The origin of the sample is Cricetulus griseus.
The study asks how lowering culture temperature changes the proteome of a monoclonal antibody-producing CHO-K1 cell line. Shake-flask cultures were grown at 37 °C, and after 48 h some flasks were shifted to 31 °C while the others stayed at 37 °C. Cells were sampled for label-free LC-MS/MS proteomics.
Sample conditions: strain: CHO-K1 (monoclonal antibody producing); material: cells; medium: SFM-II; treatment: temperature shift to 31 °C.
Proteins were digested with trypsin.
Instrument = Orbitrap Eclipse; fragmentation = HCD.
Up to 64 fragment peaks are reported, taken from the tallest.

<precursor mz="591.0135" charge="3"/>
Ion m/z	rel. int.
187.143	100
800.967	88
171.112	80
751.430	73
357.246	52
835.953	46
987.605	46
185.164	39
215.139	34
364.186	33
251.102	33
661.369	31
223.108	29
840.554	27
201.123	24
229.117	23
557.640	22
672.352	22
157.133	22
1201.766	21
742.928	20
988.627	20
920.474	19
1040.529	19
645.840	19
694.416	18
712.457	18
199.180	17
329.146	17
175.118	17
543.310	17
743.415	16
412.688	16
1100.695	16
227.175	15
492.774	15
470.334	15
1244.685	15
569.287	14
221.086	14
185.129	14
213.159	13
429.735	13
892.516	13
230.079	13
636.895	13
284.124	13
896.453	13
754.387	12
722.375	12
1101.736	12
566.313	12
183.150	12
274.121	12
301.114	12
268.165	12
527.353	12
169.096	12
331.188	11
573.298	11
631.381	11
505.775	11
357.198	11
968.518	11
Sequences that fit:
1. AVVNDATIFKLELPLK | very high, 99%
Modified residues: none
Chemical formula: C83H139N19O23
Theoretical neutral mass: 1770.0291 Da
Precursor error: -5.9 ppm
Intensity explained: 35%
Backbone bonds with an ion: 11 of 15
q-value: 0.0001
Order taken from the database: A1-V2, L11-E12, P14-K16
Peak assignments: 357.246: y3; 470.334: y4; 712.457: y6; 840.554: y7; 987.605: y8; 1100.695: y9; 1201.766: y10; 636.895: y11 2+; 694.416: y12 2+; 751.430: y13 2+; 800.967: y14 2+; 171.112: b2; 742.928: y13-NH3 2+; 301.114: internal NDA; 329.146: internal VND